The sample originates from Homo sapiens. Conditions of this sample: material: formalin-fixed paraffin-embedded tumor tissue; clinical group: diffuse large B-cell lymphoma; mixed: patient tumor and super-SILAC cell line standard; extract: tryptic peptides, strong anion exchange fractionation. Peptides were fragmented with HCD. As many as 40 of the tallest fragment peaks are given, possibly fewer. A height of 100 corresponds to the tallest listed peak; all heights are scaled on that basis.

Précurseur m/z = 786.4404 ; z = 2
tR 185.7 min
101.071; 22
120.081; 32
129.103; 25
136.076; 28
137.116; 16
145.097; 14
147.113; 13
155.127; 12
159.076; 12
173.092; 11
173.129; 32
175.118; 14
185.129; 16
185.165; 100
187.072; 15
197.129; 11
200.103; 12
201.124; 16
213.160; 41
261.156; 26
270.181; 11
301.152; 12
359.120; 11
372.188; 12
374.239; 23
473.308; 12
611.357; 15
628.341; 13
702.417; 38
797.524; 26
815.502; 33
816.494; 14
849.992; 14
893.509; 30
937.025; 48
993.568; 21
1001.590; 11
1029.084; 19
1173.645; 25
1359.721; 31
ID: LVGEGDSVITQVLNK
Probability correct: 99%
Mods: none
Formula: C68H118N18O24
Theoretical neutral mass: 1570.8566 Da
Bonds covered: 10 of 14
Organism: Homo sapiens
Stretches of unproven order: L1-V2, G5-D6, S7-V8, T10-Q11
Matched peaks:
101.071 imm Q
129.103 y1-H2O+
147.113 y1+
159.076 int GE-CO
185.165 a2+
187.072 int GE
213.160 b2+
261.156 y2+
270.181 b3+
359.120 int GEGD
374.239 y3+
473.308 y4+
702.417 y6+
815.502 y7+
1001.590 y9+
1173.645 y11+
1359.721 y13+